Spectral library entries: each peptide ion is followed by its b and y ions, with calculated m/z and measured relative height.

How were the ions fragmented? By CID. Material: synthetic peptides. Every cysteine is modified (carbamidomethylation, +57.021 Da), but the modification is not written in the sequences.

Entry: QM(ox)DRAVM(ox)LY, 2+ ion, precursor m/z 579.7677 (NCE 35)
-----
182.081  12 = y(1)
295.165  28 = y(2)
432.689  56 = b(7)(2+)
442.201  28 = y(3)
489.231  100 = b(8)(2+)
541.269  3 = y(4)
717.335  25 = b(6)
864.370  25 = b(7)
883.434  6 = y(7)
977.454  9 = b(8)
-----

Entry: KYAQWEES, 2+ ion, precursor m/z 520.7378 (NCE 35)
-----
235.092  15 = y(2)
292.166  8 = b(2)
339.174  1 = b(5)(2+)
363.203  17 = b(3)
364.135  21 = y(3)
403.695  10 = b(6)(2+)
468.217  100 = b(7)(2+)
491.261  62 = b(4)
550.214  47 = y(4)
677.341  40 = b(5)
678.273  29 = y(5)
749.310  7 = y(6)
806.383  70 = b(6)
912.373  1 = y(7)
935.426  74 = b(7)
-----

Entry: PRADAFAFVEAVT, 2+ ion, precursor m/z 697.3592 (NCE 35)
-----
419.214  1 = y(4)
438.722  2 = b(8)(2+)
440.225  1 = b(4)
488.256  4 = b(9)(2+)
511.262  2 = b(5)
518.282  1 = y(5)
552.777  17 = b(10)(2+)
588.296  100 = b(11)(2+)
637.830  29 = b(12)(2+)
648.833  1 = y(12)(2+)
658.331  4 = b(6)
665.350  4 = y(6)
729.368  4 = b(7)
876.436  7 = b(8)
975.505  7 = b(9)
1104.547  3 = b(10)
1175.584  9 = b(11)
-----

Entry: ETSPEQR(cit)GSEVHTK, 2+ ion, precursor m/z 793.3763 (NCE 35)
-----
248.160  8 = y(2)
385.219  14 = y(3)
443.699  1 = b(8)(2+)
457.738  1 = y(8)(2+)
484.288  14 = y(4)
521.767  4 = y(9)(2+)
544.225  2 = b(5)
601.270  1 = b(11)(2+)
613.330  30 = y(5)
634.815  100 = y(11)(2+)
669.800  18 = b(12)(2+)
672.284  5 = b(6)
678.331  51 = y(12)(2+)
700.362  8 = y(6)
720.323  6 = b(13)(2+)
728.855  9 = y(13)(2+)
757.384  91 = y(7)
829.369  4 = b(7)
886.390  1 = b(8)
914.469  13 = y(8)
1042.528  7 = y(9)
1102.465  3 = b(10)
1171.570  3 = y(10)
1201.533  8 = b(11)
1268.623  5 = y(11)
1338.592  13 = b(12)
1355.655  2 = y(12)
1439.640  3 = b(13)
-----

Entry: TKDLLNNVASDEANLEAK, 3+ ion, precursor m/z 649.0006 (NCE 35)
-----
218.150  18 = y(2)
230.150  1 = b(2)
286.176  1 = b(5)(2+)
323.182  1 = y(6)(2+)
343.198  2 = b(6)(2+)
347.193  22 = y(3)
400.219  17 = b(7)(2+)
445.217  6 = y(8)(2+)
449.753  76 = b(8)(2+)
458.261  3 = b(4)
460.277  20 = y(4)
485.272  100 = b(9)(2+)
488.733  23 = y(9)(2+)
524.251  27 = y(10)(2+)
528.788  20 = b(10)(2+)
571.345  4 = b(5)
573.786  19 = y(11)(2+)
574.320  49 = y(5)
586.301  37 = b(11)(2+)
630.807  39 = y(12)(2+)
645.357  1 = y(6)
685.388  24 = b(6)
686.341  44 = b(13)(2+)
687.828  11 = y(13)(2+)
743.363  15 = b(14)(2+)
744.370  18 = y(14)(2+)
774.399  25 = y(7)
799.431  83 = b(7)
800.912  62 = y(15)(2+)
858.426  9 = y(16)(2+)
864.426  81 = b(16)(2+)
889.426  39 = y(8)
898.499  43 = b(8)
899.945  37 = b(17)(2+)
969.536  12 = b(9)
976.458  99 = y(9)
1047.495  37 = y(10)
1056.568  3 = b(10)
1146.564  2 = y(11)
-----